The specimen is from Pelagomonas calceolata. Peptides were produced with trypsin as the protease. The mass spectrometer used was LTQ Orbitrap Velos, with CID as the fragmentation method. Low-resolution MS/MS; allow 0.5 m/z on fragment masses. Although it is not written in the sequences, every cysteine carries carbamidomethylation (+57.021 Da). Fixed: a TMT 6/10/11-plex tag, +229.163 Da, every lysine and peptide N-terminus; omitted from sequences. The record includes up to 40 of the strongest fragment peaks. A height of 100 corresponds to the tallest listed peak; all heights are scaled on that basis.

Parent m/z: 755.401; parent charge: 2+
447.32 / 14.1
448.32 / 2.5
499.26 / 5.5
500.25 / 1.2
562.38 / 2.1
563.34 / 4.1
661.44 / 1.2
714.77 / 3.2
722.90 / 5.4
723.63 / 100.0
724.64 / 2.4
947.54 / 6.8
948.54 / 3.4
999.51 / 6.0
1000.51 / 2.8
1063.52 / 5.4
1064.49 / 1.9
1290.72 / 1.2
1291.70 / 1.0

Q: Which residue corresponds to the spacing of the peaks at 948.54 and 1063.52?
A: Here the gap is 114.98, a match for aspartate (D) with its residue mass of 115.03.

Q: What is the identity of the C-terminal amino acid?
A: Lysine, symbol K.

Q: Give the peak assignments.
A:
447.32 → y2 +AK
562.38 → y3 +D
661.44 → y4 +V
947.54 → y7 +SAQ
563.34 → b3 +AM[Oxidation]D
948.54 → b7
1063.52 → b8 +D
1064.49 → b8 isotope

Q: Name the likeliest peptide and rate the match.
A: AM[Oxidation]DSAQVDAK
Est. probability: 99%

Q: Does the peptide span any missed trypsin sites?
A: No missed sites.